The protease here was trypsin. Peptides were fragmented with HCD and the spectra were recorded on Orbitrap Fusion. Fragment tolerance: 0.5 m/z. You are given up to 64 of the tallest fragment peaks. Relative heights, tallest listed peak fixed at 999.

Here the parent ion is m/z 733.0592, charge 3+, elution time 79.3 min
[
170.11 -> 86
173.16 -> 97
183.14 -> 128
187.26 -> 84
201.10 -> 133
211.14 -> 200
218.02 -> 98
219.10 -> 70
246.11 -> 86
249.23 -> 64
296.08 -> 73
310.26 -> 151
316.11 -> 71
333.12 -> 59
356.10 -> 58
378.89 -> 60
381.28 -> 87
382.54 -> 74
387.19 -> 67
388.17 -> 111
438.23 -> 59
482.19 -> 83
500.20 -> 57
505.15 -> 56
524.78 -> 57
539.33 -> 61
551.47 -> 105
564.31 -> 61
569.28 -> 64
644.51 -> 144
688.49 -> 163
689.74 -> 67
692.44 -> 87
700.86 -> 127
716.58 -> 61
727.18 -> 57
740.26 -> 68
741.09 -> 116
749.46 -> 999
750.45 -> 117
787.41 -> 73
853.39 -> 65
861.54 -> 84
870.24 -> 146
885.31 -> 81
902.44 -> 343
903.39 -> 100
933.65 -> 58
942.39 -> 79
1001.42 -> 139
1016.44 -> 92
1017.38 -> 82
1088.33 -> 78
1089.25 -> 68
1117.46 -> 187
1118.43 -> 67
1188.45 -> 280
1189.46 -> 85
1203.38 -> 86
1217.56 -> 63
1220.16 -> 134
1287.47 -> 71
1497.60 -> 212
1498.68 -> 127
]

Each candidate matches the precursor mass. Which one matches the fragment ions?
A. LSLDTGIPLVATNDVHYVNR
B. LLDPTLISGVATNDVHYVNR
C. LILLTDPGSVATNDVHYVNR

A - LSLDTGIPLVATNDVHYVNR. Series b and y, matched ions: 16 for A, 12 for B and 11 for C.

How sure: very high
Identified fragments:
173.16	a2
183.14	b2-H2O
201.10	b2
296.08	b3-H2O
388.17	y3
505.15	b10^2
551.47	y4
569.28	b6-H2O
644.51	y11^2
688.49	y5
700.86	y12^2
727.18	p-H2O^3
749.46	y13^2
787.41	y6
885.31	y16^2 or y7-NH3
902.44	y7
903.39	y7+i
933.65	y17-H2O^2
942.39	y17^2
1016.44	y8
1117.46	y9
1118.43	y9+i
1188.45	y10
1189.46	y10+i
1287.47	y11
1497.60	y13
1498.68	y13+i